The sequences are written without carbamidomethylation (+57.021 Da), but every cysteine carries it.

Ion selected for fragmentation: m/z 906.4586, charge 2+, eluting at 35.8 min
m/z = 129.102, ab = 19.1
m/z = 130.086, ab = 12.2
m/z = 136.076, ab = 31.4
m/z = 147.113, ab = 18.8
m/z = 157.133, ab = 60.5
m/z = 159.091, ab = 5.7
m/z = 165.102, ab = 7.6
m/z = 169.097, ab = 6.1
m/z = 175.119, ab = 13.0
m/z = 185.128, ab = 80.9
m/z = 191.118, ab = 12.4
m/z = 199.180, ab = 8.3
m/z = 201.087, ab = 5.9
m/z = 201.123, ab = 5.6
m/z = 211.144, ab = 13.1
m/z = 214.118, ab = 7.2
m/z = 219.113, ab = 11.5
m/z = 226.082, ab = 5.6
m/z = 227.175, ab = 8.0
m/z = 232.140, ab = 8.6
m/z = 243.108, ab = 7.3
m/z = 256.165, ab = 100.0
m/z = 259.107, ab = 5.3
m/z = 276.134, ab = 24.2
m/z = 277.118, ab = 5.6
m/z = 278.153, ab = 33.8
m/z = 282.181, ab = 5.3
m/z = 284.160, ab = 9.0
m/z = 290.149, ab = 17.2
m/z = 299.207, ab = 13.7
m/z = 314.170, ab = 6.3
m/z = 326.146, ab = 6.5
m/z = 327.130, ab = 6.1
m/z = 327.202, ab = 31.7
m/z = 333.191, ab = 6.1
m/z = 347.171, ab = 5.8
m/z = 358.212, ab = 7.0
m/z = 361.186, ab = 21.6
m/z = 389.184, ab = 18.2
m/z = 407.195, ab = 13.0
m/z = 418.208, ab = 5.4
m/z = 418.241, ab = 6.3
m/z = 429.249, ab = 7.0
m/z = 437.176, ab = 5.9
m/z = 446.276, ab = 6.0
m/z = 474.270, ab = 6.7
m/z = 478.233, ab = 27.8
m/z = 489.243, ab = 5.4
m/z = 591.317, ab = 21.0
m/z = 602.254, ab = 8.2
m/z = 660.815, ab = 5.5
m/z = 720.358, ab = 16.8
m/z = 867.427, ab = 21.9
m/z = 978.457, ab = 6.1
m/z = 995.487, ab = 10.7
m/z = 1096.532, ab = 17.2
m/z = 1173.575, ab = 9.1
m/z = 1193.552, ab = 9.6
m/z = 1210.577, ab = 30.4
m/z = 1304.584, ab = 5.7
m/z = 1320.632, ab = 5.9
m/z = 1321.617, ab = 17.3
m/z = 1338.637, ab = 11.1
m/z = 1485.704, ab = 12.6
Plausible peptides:
* AIAAFQNTQFELAEMK | 99%
PTMs: none | Chemical formula: C81H126N20O25S | Monoisotopic mass: 1810.8924 Da | Backbone bonds with an ion: 14 of 15 | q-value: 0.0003
Identified fragments:
m/z = 129.102, ab = 19.1, annotation = y1-H2O
m/z = 130.086, ab = 12.2, annotation = y1-NH3
m/z = 136.076, ab = 31.4, annotation = ?
m/z = 147.113, ab = 18.8, annotation = y1
m/z = 157.133, ab = 60.5, annotation = a2
m/z = 159.091, ab = 5.7, annotation = ?
m/z = 165.102, ab = 7.6, annotation = ?
m/z = 169.097, ab = 6.1, annotation = ?
m/z = 175.119, ab = 13.0, annotation = ?
m/z = 185.128, ab = 80.9, annotation = b2
m/z = 191.118, ab = 12.4, annotation = int. AF-CO
m/z = 199.180, ab = 8.3, annotation = ?
m/z = 201.087, ab = 5.9, annotation = int. AE
m/z = 201.123, ab = 5.6, annotation = ?
m/z = 211.144, ab = 13.1, annotation = ?
m/z = 214.118, ab = 7.2, annotation = ?
m/z = 219.113, ab = 11.5, annotation = int. AF
m/z = 226.082, ab = 5.6, annotation = ?
m/z = 227.175, ab = 8.0, annotation = ?
m/z = 232.140, ab = 8.6, annotation = ?
m/z = 243.108, ab = 7.3, annotation = int. QN
m/z = 256.165, ab = 100.0, annotation = b3
m/z = 259.107, ab = 5.3, annotation = int. FE-H2O
m/z = 276.134, ab = 24.2, annotation = int. FQ
m/z = 277.118, ab = 5.6, annotation = int. FE
m/z = 278.153, ab = 33.8, annotation = y2
m/z = 282.181, ab = 5.3, annotation = ?
m/z = 284.160, ab = 9.0, annotation = ?
m/z = 290.149, ab = 17.2, annotation = int. AAF
m/z = 299.207, ab = 13.7, annotation = a4
m/z = 314.170, ab = 6.3, annotation = int. ELA
m/z = 326.146, ab = 6.5, annotation = ?
m/z = 327.130, ab = 6.1, annotation = ?
m/z = 327.202, ab = 31.7, annotation = b4
m/z = 333.191, ab = 6.1, annotation = ?
m/z = 347.171, ab = 5.8, annotation = int. AFQ
m/z = 358.212, ab = 7.0, annotation = ?
m/z = 361.186, ab = 21.6, annotation = ?
m/z = 389.184, ab = 18.2, annotation = y3-H2O
m/z = 407.195, ab = 13.0, annotation = y3
m/z = 418.208, ab = 5.4, annotation = int. AAFQ
m/z = 418.241, ab = 6.3, annotation = ?
m/z = 429.249, ab = 7.0, annotation = ?
m/z = 437.176, ab = 5.9, annotation = ?
m/z = 446.276, ab = 6.0, annotation = a5
m/z = 474.270, ab = 6.7, annotation = b5
m/z = 478.233, ab = 27.8, annotation = y4
m/z = 489.243, ab = 5.4, annotation = y8-H2O++
m/z = 591.317, ab = 21.0, annotation = y5
m/z = 602.254, ab = 8.2, annotation = ?
m/z = 660.815, ab = 5.5, annotation = y11-H2O++
m/z = 720.358, ab = 16.8, annotation = y6
m/z = 867.427, ab = 21.9, annotation = y7
m/z = 978.457, ab = 6.1, annotation = y8-NH3
m/z = 995.487, ab = 10.7, annotation = y8
m/z = 1096.532, ab = 17.2, annotation = y9
m/z = 1173.575, ab = 9.1, annotation = ?
m/z = 1193.552, ab = 9.6, annotation = y10-NH3
m/z = 1210.577, ab = 30.4, annotation = y10
m/z = 1304.584, ab = 5.7, annotation = ?
m/z = 1320.632, ab = 5.9, annotation = y11-H2O
m/z = 1321.617, ab = 17.3, annotation = y11-NH3
m/z = 1338.637, ab = 11.1, annotation = y11
m/z = 1485.704, ab = 12.6, annotation = y12

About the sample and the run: The digest was prepared with trypsin. Instrument and fragmentation method: Q Exactive, HCD.